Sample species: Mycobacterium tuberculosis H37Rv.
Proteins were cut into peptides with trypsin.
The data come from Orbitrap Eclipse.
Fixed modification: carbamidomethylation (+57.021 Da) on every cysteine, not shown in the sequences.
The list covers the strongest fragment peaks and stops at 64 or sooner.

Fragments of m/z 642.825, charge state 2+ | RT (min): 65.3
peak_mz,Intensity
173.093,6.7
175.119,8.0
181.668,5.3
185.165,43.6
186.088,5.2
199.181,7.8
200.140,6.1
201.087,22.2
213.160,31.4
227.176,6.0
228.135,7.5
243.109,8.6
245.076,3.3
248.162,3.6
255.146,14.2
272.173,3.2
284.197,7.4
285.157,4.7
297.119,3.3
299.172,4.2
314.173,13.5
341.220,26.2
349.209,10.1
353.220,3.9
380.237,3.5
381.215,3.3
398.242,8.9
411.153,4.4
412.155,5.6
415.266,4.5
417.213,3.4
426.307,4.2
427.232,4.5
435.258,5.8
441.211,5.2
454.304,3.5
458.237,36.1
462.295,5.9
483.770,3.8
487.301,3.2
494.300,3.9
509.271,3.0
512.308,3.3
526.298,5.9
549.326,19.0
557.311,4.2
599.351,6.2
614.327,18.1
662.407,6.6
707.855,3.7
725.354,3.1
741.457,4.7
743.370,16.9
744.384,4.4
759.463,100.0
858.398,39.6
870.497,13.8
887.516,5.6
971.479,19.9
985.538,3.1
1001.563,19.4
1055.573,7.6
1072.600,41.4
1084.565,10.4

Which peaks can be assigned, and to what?
175.12,y1 +R
458.24,y4 +PGE
557.31,y5 +V
614.33,y6 +G
743.37,y7 +E
858.40,y8 +D
971.48,y9 +L
1084.57,y10 +L
201.09,b2 +AE
314.17,b3 +L
441.21,y4-17
725.35,y7-18
173.09,a2

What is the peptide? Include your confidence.
AELLDEGVPGER, near certain
Likely interfering peptide: VLANQPISLTTK (2+, m/z 642.88): b2 213.16, y2 248.16, b3 284.20, y3 349.21, b4 398.24, y4 462.30, b5 526.30, y5 549.33, y6 662.41, y7 759.46, y8 887.52, y9 1001.56, y10 1072.60